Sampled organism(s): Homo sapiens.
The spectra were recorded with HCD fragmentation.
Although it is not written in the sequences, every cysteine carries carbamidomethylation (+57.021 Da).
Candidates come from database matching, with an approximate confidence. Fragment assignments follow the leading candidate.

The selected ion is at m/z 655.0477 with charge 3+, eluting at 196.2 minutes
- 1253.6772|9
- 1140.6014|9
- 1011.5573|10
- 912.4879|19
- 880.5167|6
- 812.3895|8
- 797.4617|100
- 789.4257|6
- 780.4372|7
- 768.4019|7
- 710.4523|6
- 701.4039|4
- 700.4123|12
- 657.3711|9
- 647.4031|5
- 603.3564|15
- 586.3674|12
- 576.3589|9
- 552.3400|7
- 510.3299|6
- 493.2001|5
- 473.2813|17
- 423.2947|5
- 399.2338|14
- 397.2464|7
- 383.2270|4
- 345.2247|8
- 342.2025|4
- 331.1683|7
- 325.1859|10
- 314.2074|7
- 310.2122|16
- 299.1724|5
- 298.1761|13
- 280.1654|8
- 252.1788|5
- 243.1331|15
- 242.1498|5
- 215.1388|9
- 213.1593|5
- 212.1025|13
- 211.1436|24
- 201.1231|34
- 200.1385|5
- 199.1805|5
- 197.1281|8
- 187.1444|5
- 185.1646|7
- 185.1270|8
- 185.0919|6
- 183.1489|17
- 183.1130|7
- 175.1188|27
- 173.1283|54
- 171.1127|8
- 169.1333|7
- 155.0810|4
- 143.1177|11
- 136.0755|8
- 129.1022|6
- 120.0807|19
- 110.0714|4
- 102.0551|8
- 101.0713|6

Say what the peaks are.
101.0713 → immonium Q
102.0551 → immonium E
143.1177 → internal AV-CO
171.1127 → internal AV
173.1283 → a2
175.1188 → y1
183.1130 → b2-H2O
183.1489 → internal PL-CO
185.0919 → internal SP
185.1646 → internal LV-CO
201.1231 → b2
211.1436 → internal PL
212.1025 → internal PN
213.1593 → internal LV
215.1388 → internal LE-CO
242.1498 → internal IQ
243.1331 → internal LE
280.1654 → internal LSP-H2O
298.1761 → internal LSP
299.1724 → internal QAV
310.2122 → internal PLV
314.2074 → b3
325.1859 → internal PNI
342.2025 → internal VLE
345.2247 → y3
383.2270 → b4-H2O
397.2464 → internal SPLV
399.2338 → y7^2
423.2947 → internal PLVL
473.2813 → y4
552.3400 → internal PLVLE
586.3674 → y5
700.4123 → y6
780.4372 → y7-NH3
797.4617 → y7
912.4879 → y8
1011.5573 → y9
1140.6014 → y10
1253.6772 → y11

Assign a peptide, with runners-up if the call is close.
SLLSPLVLEVDPNIQAVR
Confidence in the match: almost certain, 99%
Not ruled out: nothing close

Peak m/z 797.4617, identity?
m/z 797.4617 is due to y7, that is, the last 7 residues (PNIQAVR), charge 1+.